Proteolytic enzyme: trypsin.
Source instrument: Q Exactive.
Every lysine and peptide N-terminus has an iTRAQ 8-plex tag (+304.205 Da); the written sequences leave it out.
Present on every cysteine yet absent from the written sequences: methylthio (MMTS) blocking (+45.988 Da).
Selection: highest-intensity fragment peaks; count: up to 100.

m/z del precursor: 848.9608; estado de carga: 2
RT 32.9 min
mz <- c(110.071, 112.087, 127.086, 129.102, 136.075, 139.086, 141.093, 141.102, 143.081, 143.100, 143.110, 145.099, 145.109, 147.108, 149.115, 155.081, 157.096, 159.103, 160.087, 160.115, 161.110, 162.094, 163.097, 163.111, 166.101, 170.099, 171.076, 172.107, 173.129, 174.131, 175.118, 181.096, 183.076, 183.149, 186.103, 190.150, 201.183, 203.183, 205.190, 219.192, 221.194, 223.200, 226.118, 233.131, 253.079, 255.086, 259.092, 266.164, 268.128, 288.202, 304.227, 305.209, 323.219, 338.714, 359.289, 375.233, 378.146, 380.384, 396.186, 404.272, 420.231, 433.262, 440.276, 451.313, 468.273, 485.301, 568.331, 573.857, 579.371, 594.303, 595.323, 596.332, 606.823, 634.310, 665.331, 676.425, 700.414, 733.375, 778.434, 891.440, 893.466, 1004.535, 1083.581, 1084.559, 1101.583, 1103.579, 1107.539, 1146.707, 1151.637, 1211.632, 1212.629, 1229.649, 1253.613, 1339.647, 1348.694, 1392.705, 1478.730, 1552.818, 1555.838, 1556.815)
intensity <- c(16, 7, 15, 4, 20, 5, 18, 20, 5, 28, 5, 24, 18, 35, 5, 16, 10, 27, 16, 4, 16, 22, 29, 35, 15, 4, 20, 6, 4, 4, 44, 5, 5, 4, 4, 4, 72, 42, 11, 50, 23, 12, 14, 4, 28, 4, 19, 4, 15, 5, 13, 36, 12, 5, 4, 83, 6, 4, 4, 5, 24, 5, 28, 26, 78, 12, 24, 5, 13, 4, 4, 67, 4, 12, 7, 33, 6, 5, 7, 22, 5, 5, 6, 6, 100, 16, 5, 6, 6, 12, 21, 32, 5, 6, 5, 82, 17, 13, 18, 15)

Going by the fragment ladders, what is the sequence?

Precursor m/z 848.9608 at 2+ works out to 1695.907 Da neutral mass.

Start at 19.018 (water plus a proton) and follow the y series from the C-terminus:
y1 175.118: +156.100 = R
y2 288.202: +113.084 = L/I
y3 375.233: +87.031 = S
y ion 634.310: +259.077 = a gap, left open
y ion 733.375: +99.065 = V
y ion 891.440: +158.065 = a gap (could be A + S, or G + T, in either order)
y ion 1004.535: +113.095 = L/I
y ion 1101.583: +97.048 = P
y ion 1229.649: +128.066 = Q
Final y -> MH+: 467.27 = Y with the terminal +304.21

b series, N-terminal end first, starting from the mass of a proton (1.007):
b1 468.273: +467.266 = Y with the terminal +304.21
b2 596.332: +128.059 = Q

Together the steps give YQPL[158.065]V[259.077]SLR, with each open stretch written as its mass. L = Leu or Ile.

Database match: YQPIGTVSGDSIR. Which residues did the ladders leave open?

The gap of 158.065 is GT, calculated 158.069.
The gap of 259.077 is SGD, calculated 259.080.
The peptide's calculated mass is 1695.910 Da.

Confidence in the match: secure, 99%
Ion assignments:
* 175.118 = y1
* 288.202 = y2
* 375.233 = y3
* 634.310 = y6
* 733.375 = y7
* 891.440 = y9
* 1004.535 = y10
* 1101.583 = y11
* 1229.649 = y12
* 468.273 = b1
* 596.332 = b2
* 1083.581 = y11-18
* 1084.559 = y11-17
* 1211.632 = y12-18
* 1212.629 = y12-17
* 1392.705 = b11-17
* 440.276 = a1
* 568.331 = a2
* 112.087 = imm R-17
* 136.075 = imm Y
* 305.209 = intact tag